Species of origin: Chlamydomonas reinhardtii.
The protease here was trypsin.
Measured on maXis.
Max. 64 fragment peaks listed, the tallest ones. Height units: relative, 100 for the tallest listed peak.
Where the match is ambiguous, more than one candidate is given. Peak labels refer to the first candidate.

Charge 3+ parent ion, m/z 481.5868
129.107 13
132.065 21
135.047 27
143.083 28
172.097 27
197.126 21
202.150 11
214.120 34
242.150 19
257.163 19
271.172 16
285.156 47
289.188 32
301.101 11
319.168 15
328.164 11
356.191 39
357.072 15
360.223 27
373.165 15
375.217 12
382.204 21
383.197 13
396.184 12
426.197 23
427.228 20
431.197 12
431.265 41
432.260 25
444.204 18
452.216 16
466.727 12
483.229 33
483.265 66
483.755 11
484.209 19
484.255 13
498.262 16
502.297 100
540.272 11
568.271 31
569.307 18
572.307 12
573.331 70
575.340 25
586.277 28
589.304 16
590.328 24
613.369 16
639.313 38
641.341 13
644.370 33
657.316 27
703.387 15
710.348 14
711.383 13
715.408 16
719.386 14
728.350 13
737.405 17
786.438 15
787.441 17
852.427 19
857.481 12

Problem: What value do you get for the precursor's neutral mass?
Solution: 1441.739 Da, the result of (m/z minus 1.00728) times 3.

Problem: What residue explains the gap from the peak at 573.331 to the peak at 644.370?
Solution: A difference of 71.039 is observed; it matches alanine (A), residue mass 71.037.

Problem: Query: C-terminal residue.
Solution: Lysine (K).

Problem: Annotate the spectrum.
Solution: 143.083 (b2) | 214.120 (b3) | 285.156 (internal AAAA) | 289.188 (y3) | 360.223 (y4) | 426.197 (b5-H2O) | 431.265 (y5) | 444.204 (b5) | 502.297 (y6) | 568.271 (b7-H2O) | 573.331 (y7) | 586.277 (b7) | 639.313 (b8-H2O) | 644.370 (y8) | 657.316 (b8) | 710.348 (b9-H2O) | 715.408 (y9) | 728.350 (b9) | 786.438 (y10) | 852.427 (b11-H2O) | 857.481 (y11)

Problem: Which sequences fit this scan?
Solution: AAATEAAAAAAAAAAAAK - fairly confident, 90%